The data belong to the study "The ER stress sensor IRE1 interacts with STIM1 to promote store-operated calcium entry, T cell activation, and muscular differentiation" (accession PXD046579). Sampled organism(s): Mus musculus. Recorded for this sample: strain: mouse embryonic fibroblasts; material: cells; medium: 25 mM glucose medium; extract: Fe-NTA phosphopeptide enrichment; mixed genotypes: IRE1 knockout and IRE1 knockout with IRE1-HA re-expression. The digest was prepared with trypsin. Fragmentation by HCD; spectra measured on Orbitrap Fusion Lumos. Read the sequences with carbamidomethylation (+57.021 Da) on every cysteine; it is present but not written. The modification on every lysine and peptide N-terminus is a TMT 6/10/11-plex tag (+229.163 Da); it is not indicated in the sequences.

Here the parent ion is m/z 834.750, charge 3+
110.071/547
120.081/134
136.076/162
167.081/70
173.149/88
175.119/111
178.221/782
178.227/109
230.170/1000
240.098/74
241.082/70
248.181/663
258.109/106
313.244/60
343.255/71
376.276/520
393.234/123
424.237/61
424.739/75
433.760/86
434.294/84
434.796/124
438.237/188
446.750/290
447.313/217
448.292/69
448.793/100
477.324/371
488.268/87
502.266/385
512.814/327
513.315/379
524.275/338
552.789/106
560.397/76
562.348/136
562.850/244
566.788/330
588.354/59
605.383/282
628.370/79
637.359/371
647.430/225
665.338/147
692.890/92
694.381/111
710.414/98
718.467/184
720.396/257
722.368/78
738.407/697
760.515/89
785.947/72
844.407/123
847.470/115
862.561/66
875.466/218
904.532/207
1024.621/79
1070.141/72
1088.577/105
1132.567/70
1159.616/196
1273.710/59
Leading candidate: YMLTHQELAS[Phospho]DGEIQTK (confidence 99%)
Modifications: phosphorylation on S10
Monoisotopic mass: 2501.2279 Da
Matched intensity: 54%
Source protein: Kinesin-like protein KIF23 (Kif23, E9Q5G3)
Measured neutral mass: 2501.228 Da
Fragment ions: 376.276 y1; 477.324 y2; 605.383 y3; 718.467 y4; 904.532 y6; 393.234 b1; 524.275 b2; 637.359 b3; 738.407 b4; 875.466 b5; 438.237 b5++; 502.266 b6++; 1132.567 b7; 566.788 b7++; 588.354 y3-NH3; 1088.577 y8-H3PO4; 1159.616 y9-H3PO4; 720.396 b4-H2O; 710.414 a4; 847.470 a5; 240.098 int QE-H2O; 258.109 int QE; 110.071 immonium H; 136.076 immonium Y; 230.170 cleaved tag